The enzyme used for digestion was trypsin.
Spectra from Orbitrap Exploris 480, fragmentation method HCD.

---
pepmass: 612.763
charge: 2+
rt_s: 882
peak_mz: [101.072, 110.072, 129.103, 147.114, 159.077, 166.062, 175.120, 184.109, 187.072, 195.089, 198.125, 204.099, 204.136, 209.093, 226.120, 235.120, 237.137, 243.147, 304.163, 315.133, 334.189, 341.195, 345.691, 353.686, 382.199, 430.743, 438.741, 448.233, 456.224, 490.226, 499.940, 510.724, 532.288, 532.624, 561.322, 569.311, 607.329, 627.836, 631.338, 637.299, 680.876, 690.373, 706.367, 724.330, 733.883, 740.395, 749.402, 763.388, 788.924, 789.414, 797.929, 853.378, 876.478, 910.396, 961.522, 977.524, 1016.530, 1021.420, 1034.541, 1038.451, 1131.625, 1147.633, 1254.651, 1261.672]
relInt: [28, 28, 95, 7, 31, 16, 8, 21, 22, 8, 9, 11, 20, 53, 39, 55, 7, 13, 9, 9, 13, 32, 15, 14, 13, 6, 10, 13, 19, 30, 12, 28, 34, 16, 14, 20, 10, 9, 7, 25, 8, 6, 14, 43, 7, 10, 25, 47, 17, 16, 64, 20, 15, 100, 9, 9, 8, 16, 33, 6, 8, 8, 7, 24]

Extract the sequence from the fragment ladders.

Precursor (2+) at m/z 612.763: neutral mass 1223.511 Da.

y fragments, read from the C-terminus, starting with one water and one proton (19.018):
y1 175.120: +156.102 = R
y2 304.163: +129.043 = E
y ion 490.226: +186.063 = possibly W, or A + D, or E + G (order not shown)
y ion 637.299: +147.073 = F
y ion 724.330: +87.031 = S
y ion 853.378: +129.048 = E
y ion 910.396: +57.018 = G
y ion 1038.451: +128.055 = Q
From: last y ion; to: whole peptide (MH+); difference: 186.07 = possibly W, or A + D, or E + G (order not shown)

From the N-terminus, the b series, with one proton (1.007) as its origin:
b ion 187.072: +186.065 = possibly W, or A + D, or E + G (order not shown)
b ion 315.133: +128.061 = Q

Result: [gap 186.065]QGESF[gap 186.063]ER, incomplete where a mass is shown.

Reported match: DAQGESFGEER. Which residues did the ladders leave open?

186.065 = DA (calculated 186.064)
186.063 = GE (calculated 186.064)
Peptide mass: 1223.505 Da (calculated).

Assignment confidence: almost certain
Assigned peaks:
  101.072 immonium Q
  159.077 a(2)
  175.120 y(1)
  187.072 b(2)
  304.163 y(2)
  315.133 b(3)
  490.226 y(4)
  510.724 y(9)-H2O^2
  637.299 y(5)
  724.330 y(6)
  853.378 y(7)
  910.396 y(8)
  1021.420 y(9)-NH3
  1038.451 y(9)
Likely co-fragmented peptide: NKPHVNIGTIGHIDHGK/3 at m/z 613.00, with y(1) 147.114, y(2) 204.136, b(2) 243.147, y(3) 341.195, y(4) 456.224, y(5) 569.311, b(6) 690.373, y(6) 706.367, y(7) 763.388, y(8) 876.478, b(9) 961.522, y(9) 977.524, y(10) 1034.541, y(11) 1147.633, y(12) 1261.672